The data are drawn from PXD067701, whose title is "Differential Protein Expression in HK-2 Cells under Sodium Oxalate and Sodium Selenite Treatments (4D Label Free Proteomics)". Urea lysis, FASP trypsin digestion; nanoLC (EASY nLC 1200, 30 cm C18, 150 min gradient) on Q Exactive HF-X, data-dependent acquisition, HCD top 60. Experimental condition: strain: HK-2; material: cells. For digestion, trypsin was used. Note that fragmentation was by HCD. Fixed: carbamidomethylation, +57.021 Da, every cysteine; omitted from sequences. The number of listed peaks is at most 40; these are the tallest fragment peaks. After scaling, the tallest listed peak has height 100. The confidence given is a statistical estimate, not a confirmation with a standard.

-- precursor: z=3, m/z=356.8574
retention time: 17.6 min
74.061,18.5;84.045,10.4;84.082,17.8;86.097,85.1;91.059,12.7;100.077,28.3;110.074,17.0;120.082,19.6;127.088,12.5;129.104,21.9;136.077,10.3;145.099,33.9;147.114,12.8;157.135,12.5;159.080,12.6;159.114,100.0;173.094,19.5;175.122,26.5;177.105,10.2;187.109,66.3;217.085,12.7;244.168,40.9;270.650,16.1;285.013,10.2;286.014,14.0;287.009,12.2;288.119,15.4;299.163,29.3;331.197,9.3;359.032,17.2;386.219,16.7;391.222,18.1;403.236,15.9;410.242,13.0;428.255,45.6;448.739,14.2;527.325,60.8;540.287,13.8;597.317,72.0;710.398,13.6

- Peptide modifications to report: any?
  No, none.

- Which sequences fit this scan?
  ATDAIGHLDR (confident, 99%)

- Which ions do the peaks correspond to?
  86.097: L/I immonium, 597.317: y5, 145.099: a2, 299.163: y5(2+), 175.122: y1, 173.094: b2, 74.061: T immonium, 391.222: y7(2+), 110.074: H immonium, 270.650: y4(2+), 403.236: y3, 288.119: b3, 448.739: y8(2+), 540.287: y4, 710.398: y6

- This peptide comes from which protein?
  Interleukin enhancer-binding factor 3 (ILF3, Q12906), residues 299 to 308.